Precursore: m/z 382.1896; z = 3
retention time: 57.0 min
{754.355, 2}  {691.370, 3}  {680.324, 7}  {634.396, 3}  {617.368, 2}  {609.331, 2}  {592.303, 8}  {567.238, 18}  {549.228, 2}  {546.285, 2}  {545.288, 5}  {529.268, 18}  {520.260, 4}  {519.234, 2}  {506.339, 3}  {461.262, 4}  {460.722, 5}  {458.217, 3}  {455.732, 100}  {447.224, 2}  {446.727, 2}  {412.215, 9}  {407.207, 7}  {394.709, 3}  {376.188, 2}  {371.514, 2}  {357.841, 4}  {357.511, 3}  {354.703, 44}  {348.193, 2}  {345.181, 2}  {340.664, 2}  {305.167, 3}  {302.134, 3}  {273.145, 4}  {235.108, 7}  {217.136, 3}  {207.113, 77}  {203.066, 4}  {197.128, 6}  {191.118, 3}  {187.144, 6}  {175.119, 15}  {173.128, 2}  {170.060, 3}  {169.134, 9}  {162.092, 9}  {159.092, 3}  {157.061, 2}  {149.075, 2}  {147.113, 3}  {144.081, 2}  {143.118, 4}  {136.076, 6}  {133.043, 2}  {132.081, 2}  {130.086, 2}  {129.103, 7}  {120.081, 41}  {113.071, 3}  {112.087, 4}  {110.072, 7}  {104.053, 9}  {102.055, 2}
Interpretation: SFSDVMFRR, 0.99
Molecular formula: C50H77N15O14S
Error: -2.2 ppm
Backbone bonds with an ion: 6 of 8
Observed mass: 1143.547 Da
Residues whose order the peaks leave open: M6-R8
Peak identities: 455.732 -> y7²⁺, 207.113 -> a2, 354.703 -> y5²⁺, 120.081 -> imm(F), 529.268 -> y8²⁺, 175.119 -> y1, 412.215 -> y6²⁺, 104.053 -> imm(M), 592.303 -> y4-NH3, 235.108 -> b2, 203.066 -> int. SD, 112.087 -> imm(R-NH3), 520.260 -> y8-H2O²⁺, 461.262 -> y3-NH3, 305.167 -> y4²⁺, 691.370 -> y5-NH3, 302.134 -> int. SDV, 376.188 -> parent-H2O³⁺, 447.224 -> y7-NH3²⁺, 446.727 -> y7-H2O²⁺, 609.331 -> y4

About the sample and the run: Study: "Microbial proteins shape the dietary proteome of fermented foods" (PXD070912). The sample: material: tempeh; extract: SDS lysate, S-Trap tryptic peptides. Digestion was done with trypsin. The instrument was Orbitrap Exploris 480, and the fragmentation method was HCD.